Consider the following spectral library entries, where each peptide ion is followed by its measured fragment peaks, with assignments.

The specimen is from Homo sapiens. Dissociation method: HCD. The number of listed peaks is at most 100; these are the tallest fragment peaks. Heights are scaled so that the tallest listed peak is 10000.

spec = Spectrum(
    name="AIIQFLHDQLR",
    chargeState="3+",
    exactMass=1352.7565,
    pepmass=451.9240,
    msms=[(101.071, 189, "imm. Q"), (102.055, 960), (103.054, 278), (104.053, 504), (110.071, 1656, "imm. H"), (120.081, 6836, "imm. F"), (129.102, 3538), (130.065, 431), (130.086, 436), (131.117, 1411), (132.101, 308), (136.075, 999), (141.102, 305), (143.117, 349), (147.112, 742), (155.081, 194), (155.117, 334), (157.097, 409), (157.133, 10000, "a2"), (158.092, 535, "y1-NH3"), (159.091, 879), (169.133, 305), (173.092, 188), (173.128, 999), (175.118, 3850, "y1"), (177.101, 929), (183.112, 521), (185.128, 2408, "b2"), (185.164, 440), (187.086, 191), (188.070, 372), (197.127, 313), (199.180, 1622, "internal II-CO"), (201.123, 3010), (203.102, 320), (207.112, 668), (208.095, 298), (225.122, 1161), (227.174, 424, "internal II"), (228.133, 188), (229.117, 540), (230.128, 715), (231.114, 605), (233.164, 1598, "internal FL-CO"), (234.144, 336), (235.106, 324), (239.173, 351), (240.132, 376), (242.149, 2947, "internal IQ"), (244.165, 307), (251.149, 346, "internal LH"), (258.121, 329), (261.158, 726, "internal FL"), (271.175, 408, "y2-NH3"), (288.202, 1170, "y2"), (290.133, 403), (318.126, 443), (334.676, 3098, "y5++"), (338.144, 331), (359.238, 2096), (389.217, 1266, "internal IQF"), (391.218, 477, "y6++"), (406.887, 577), (416.261, 1989, "y3"), (433.209, 362), (442.217, 607), (454.226, 409), (464.752, 1825, "y7++"), (470.319, 598), (471.310, 466), (488.281, 2307), (511.272, 196), (511.788, 296), (515.219, 843), (519.776, 2563, "y8-H2O++"), (520.270, 4556, "y8-NH3++"), (528.779, 700, "y8++"), (529.290, 831), (531.286, 1925, "y4"), (553.286, 496), (567.802, 709), (583.387, 577), (584.391, 738), (585.320, 1868, "y9++"), (586.315, 334), (589.328, 1259), (613.362, 1155), (614.284, 392), (615.292, 747), (624.275, 190), (626.311, 560), (634.309, 428), (642.380, 579), (668.345, 3618, "y5"), (698.378, 599), (703.410, 968), (717.444, 310), (781.428, 1831, "y6"), (790.442, 750), (928.494, 3630, "y7")]
)
Chance of being right: 0.99

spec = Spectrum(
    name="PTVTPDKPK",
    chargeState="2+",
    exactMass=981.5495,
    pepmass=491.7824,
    msms=[(110.071, 4003), (112.086, 349), (115.087, 423), (116.070, 562), (120.081, 6232), (129.102, 10000, "y1-H2O"), (129.734, 376), (130.086, 1492, "y1-NH3"), (131.081, 516), (136.076, 1990), (147.113, 4071, "y1"), (149.435, 397), (171.113, 7633, "a2"), (173.128, 1072, "internal TV-CO"), (175.119, 5399), (181.097, 5987, "b2-H2O"), (181.110, 563), (183.112, 506, "internal TV-H2O"), (185.165, 738), (187.107, 813), (191.117, 1506), (199.108, 6868, "b2"), (199.181, 2706), (201.106, 500), (201.123, 3328, "internal TV"), (203.121, 1353), (204.134, 1070), (207.113, 642), (210.762, 533), (213.087, 1068, "internal PD"), (216.097, 770), (226.155, 1149, "y2-H2O"), (228.131, 590), (234.143, 545), (244.165, 5010, "y2"), (262.151, 885), (265.210, 550), (272.171, 772), (280.165, 2568, "b3-H2O"), (287.211, 547), (288.204, 860), (292.672, 644, "y5++"), (298.176, 1499, "b3"), (305.181, 1133), (341.182, 8244, "internal PDK"), (372.263, 2527, "y3"), (374.176, 2786), (381.213, 1106, "b4-H2O"), (399.223, 2542, "b4"), (400.218, 2375), (405.207, 1204), (441.230, 734), (442.229, 2802, "internal TPDK"), (457.215, 811), (473.230, 1170), (478.978, 873), (482.250, 980), (495.256, 871), (531.285, 963), (536.255, 1227), (554.282, 1369), (584.342, 9344, "y5"), (611.303, 960, "b6"), (627.318, 725), (639.230, 780), (649.348, 948), (667.365, 847), (685.386, 8540, "y6"), (747.347, 1318), (753.414, 1134), (757.326, 3148), (784.453, 8637, "y7"), (885.499, 8830, "y8")]
)
Chance of being right: 0.99